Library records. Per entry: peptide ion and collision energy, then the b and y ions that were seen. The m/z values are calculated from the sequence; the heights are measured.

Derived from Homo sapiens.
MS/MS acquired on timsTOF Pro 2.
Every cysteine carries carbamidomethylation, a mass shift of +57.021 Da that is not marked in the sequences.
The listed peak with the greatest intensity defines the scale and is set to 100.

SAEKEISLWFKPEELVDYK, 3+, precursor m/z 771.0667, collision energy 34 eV
310.176  61 y2, 545.257  75 b5, 637.356  77 y5, 766.398  30 y6, 773.401  100 b13(2+), 858.457  68 b8
948.493  44 y15(2+), 992.494  49 y8, 1001.512  38 b17(2+), 1120.589  26 y9, 1191.604  46 b10, 1267.657  59 y10

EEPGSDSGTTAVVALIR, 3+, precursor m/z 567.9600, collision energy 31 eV
356.145  36 b3, 401.287  39 y3, 472.324  55 y4, 571.393  100 y5, 670.461  60 y6, 673.867  40 y14(2+)
722.394  51 y15(2+), 741.498  24 y7, 842.546  33 y8, 860.327  12 b9, 1032.412  29 b11, 1131.480  34 b12

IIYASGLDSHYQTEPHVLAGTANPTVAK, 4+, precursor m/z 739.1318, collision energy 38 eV
227.175  67 b2, 258.163  54 y5(2+), 317.218  46 y3, 390.239  33 b3, 401.227  33 y8(2+), 461.276  21 b4
515.319  37 y5, 521.798  100 y11(2+), 548.308  33 b5, 605.329  23 b6, 629.362  30 y6, 674.830  40 b12(2+)
688.388  47 y14(2+), 801.446  38 y8, 803.433  13 y16(2+), 858.468  18 y9, 929.505  38 y10, 1042.589  17 y11
1141.658  17 y12, 1203.606  42 y23(2+), 1247.122  30 y24(2+)

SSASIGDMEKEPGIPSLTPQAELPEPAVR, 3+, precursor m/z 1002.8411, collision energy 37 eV
603.828  49 y11(2+), 654.351  100 y12(2+), 668.373  49 y6, 850.414  69 b17(2+), 900.938  73 b18(2+), 981.536  59 y9
1109.595  14 y10, 1170.075  68 b23(2+), 1206.648  43 y11, 1402.652  50 b14